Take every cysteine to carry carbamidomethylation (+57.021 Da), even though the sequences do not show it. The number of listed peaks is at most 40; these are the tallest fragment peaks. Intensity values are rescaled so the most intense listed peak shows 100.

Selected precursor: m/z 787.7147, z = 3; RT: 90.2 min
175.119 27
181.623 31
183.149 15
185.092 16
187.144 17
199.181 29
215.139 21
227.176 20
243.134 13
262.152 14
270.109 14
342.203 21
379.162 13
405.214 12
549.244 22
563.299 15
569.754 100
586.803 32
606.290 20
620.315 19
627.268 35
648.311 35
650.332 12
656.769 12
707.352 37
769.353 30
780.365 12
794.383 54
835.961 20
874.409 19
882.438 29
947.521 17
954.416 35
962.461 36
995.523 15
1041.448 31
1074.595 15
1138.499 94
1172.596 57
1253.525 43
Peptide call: YSQVQYILLDPSCSGSGMLSR (confidence 99%)
Elemental formula: C101H161N27O34S2
Mass error: +3.5 ppm
Intensity explained: 63%
Backbone bonds with an ion: 15 of 20
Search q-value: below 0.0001
Measured neutral mass: 2360.122 Da
Order taken from the database: Y1-Q3, V4-Q5, G17-L19
Assigned peaks:
569.754  y11++
1138.499  y11+
794.383  y8+
1253.525  y12+
707.352  y7+
954.416  y9+
627.268  y12++
1041.448  y10+
769.353  b6+
882.438  b7+
199.181  int. IL-CO
175.119  y1+
342.203  int. LLD
227.176  int. IL
606.290  b5+
185.092  int. PS
995.523  b8+
563.299  y5+
262.152  y2+
379.162  b3+
650.332  y6+
405.214  int. QYI

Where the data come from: This one is from Cricetulus griseus. Experimental condition: strain: CHO-K1GS (non-antibody producing); material: cell pellet; medium: CD FortiCHO with 4 mM L-glutamine; treatment: cycloheximide before harvest; dose: 100 µg/ml for 5 min; time: 96 h (exponential phase). The peptides come from proteins digested with trypsin. Instrument = Orbitrap Eclipse; fragmentation = HCD.